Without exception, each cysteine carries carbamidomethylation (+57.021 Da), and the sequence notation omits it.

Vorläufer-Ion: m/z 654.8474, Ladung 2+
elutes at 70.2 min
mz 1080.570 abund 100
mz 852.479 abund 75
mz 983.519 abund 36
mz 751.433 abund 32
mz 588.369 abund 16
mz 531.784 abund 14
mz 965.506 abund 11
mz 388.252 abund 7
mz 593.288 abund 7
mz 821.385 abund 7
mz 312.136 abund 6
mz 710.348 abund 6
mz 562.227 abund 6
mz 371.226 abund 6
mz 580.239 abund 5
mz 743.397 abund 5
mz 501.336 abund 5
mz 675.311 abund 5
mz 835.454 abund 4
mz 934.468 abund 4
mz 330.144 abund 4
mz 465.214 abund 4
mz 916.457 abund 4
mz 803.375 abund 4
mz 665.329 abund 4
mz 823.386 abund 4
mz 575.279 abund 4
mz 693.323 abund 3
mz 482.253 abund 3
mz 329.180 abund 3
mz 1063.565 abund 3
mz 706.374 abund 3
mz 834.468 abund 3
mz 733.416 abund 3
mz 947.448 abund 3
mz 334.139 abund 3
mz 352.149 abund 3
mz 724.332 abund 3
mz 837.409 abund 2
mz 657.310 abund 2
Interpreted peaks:
* 1080.570 = y9
* 852.479 = y7
* 983.519 = y8
* 751.433 = y6
* 588.369 = y5
* 531.784 = y9-H2O^2
* 965.506 = y8-H2O
* 388.252 = y3
* 312.136 = int(PMT-H2O)
* 371.226 = y3-NH3
* 580.239 = int(PMTYS)
* 501.336 = y4
* 835.454 = y7-NH3
* 330.144 = int(PMT)
* 693.323 = int(PMTYSL)
* 329.180 = int(SLQ)
* 834.468 = y7-H2O
* 733.416 = y6-H2O
* 334.139 = int(TYS-H2O)
* 352.149 = int(TYS)
Leading candidate: DIPMTYSLQLK
Assignment confidence: very high
Mods: none
Chemical formula: C59H97N13O18S
Monoisotopic mass: 1307.6795 Da
Error: +0.6 ppm
Explained intensity: 80%
Bond coverage: 7 of 10
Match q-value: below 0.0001
Source protein: Alpha-2-macroglobulin-like protein 1 (A0A8C2I1S8)
Neutral mass: 1307.680 Da
Order not shown by the fragments: D1-I2, Q9-K11

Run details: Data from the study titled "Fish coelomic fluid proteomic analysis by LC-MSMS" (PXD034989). Enzyme used for proteolysis: trypsin. MS used: timsTOF Pro.